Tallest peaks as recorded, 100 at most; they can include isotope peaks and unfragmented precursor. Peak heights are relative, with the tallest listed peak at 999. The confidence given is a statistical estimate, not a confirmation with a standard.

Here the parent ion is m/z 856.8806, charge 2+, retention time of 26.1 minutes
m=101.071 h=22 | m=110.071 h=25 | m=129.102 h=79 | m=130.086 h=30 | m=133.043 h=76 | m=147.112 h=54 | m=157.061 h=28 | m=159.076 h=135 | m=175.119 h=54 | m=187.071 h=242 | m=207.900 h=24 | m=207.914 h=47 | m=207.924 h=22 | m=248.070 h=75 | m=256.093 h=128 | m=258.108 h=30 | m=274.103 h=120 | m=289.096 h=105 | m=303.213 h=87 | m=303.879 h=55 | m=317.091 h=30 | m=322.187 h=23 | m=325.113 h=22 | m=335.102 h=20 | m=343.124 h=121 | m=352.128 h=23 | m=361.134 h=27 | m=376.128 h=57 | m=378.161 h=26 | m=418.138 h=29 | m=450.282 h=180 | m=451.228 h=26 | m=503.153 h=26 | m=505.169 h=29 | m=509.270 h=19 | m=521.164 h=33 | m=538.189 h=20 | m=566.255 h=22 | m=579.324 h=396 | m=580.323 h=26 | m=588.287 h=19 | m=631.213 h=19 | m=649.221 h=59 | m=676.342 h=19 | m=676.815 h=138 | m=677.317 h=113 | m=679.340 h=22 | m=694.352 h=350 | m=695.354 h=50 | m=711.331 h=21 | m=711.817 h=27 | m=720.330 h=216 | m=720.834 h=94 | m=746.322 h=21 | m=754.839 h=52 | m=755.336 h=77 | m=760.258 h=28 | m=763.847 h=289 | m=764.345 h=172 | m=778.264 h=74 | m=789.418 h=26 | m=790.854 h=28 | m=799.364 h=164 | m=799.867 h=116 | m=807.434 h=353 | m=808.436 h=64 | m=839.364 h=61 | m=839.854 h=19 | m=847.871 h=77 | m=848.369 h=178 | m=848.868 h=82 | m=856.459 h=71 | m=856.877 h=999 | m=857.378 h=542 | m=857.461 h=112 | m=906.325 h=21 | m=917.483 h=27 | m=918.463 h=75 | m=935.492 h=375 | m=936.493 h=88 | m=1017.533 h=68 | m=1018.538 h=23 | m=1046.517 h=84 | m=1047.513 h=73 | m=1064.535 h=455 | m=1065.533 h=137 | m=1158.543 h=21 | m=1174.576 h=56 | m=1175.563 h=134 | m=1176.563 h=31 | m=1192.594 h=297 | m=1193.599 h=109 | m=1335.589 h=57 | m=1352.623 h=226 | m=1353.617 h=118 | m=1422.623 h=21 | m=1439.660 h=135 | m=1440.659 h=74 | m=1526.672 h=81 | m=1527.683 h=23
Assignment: DASSC[+57.0215]QEQLDEFRK (very high)
PTMs: carbamidomethylation on C5; Precursor error: -0.3 ppm; Intensity explained: 91%; Cleavages seen: 13 of 13; Source protein: Microtubule-actin cross-linking factor 1, isoforms 1/2/3/4/5 (MACF1, Q9UPN3); Location: 4321-4334; Species: Homo sapiens; Precursor neutral mass: 1711.747 Da; Stretches of unproven order: none
Explained peaks:
147.112	y1
303.213	y2
450.282	y3
579.324	y4
694.352	y5
807.434	y6
935.492	y7
1064.535	y8
1192.594	y9
1352.623	y10
676.815	y10^2
1439.660	y11
720.330	y11^2
763.847	y12^2
799.364	y13^2
187.071	b2
274.103	b3
361.134	b4
521.164	b5
649.221	b6
778.264	b7
906.325	b8
129.102	y1-18
130.086	y1-17
676.342	y5-18
789.418	y6-18
917.483	y7-18
918.463	y7-17
1046.517	y8-18
1174.576	y9-18
1175.563	y9-17
588.287	y9-17^2
1335.589	y10-17
1422.623	y11-17
711.331	y11-18^2
711.817	y11-17^2
754.839	y12-18^2
755.336	y12-17^2
790.854	y13-17^2
256.093	b3-18
343.124	b4-18
503.153	b5-18
631.213	b6-18
760.258	b7-18
159.076	a2
847.871	prec-18^2
848.369	prec-17^2
856.877	prec^2
248.070	int(SC[+57.0215])
258.108	int(QE)
289.096	int(C[+57.0215]Q)
317.091	int(SSC[+57.0215]-18)
335.102	int(SSC[+57.0215])
376.128	int(SC[+57.0215]Q)
418.138	int(C[+57.0215]QE)
505.169	int(SC[+57.0215]QE)
101.071	imm(Q)
133.043	imm(C(cam))
580.323	y4 13C
677.317	y10^2 13C
695.354	y5 13C
720.834	y11^2 13C
764.345	y12^2 13C
799.867	y13^2 13C
808.436	y6 13C
848.868	prec-17^2 13C
857.378	prec^2 13C
936.493	y7 13C
1047.513	y8-18 13C
1065.533	y8 13C
1176.563	y9-17 13C
1193.599	y9 13C
1353.617	y10 13C
1440.659	y11 13C

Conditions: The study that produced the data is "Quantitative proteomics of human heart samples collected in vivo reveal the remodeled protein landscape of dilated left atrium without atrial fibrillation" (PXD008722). Species of origin: Homo sapiens. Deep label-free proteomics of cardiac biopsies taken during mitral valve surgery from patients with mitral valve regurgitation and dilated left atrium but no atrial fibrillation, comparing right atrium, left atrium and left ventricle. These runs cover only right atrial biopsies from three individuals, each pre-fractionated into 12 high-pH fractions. Conditions of this sample: material: right atrium biopsy; clinical group: mitral valve regurgitation; fraction: 1. Peptides were generated by digestion with trypsin. Setup: Q Exactive, HCD.